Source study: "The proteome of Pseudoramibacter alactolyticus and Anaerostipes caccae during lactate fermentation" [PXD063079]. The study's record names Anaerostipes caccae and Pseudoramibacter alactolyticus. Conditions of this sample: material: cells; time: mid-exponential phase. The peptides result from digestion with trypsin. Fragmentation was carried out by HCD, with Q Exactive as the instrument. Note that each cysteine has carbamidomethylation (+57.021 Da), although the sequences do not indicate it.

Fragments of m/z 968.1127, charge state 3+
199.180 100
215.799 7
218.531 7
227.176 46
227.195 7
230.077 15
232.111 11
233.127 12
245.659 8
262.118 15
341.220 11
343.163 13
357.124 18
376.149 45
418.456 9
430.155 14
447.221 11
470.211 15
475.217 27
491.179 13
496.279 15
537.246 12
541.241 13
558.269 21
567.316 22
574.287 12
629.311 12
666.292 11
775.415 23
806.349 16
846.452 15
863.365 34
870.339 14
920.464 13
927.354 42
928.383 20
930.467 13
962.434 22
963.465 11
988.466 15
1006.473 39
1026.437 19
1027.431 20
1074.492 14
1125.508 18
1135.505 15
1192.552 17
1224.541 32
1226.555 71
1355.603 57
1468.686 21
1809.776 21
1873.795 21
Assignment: LINDPYDVVEEM[Oxidation]LEGYCAAHASYVK
Est. probability: 0.99
Modifications: oxidation on M12
Chemical formula: C128H192N30O43S2
Calculated monoisotopic mass: 2901.3201 Da
Precursor error: -1.3 ppm
Bond coverage: 12 of 24
Taxon: Pseudoramibacter alactolyticus
Order not shown by the fragments: D4-V8, E10-M12, G15-Y16, A19-H20, S22-K25
Peaks accounted for: 496.28 (y4), 567.32 (y5), 775.42 (y7), 846.45 (y8), 1006.47 (y9), 1226.56 (y11), 1355.60 (y12), 1468.69 (y13), 1873.80 (y16), 227.18 (b2), 341.22 (b3), 930.47 (b8), 988.47 (y9-H2O), 199.18 (a2), 962.43 (precursor-NH3+++), 230.08 (int ND), 343.16 (int IND), 376.15 (int DPY), 475.22 (int PYDV), 491.18 (int DPYD), 574.29 (int PYDVV)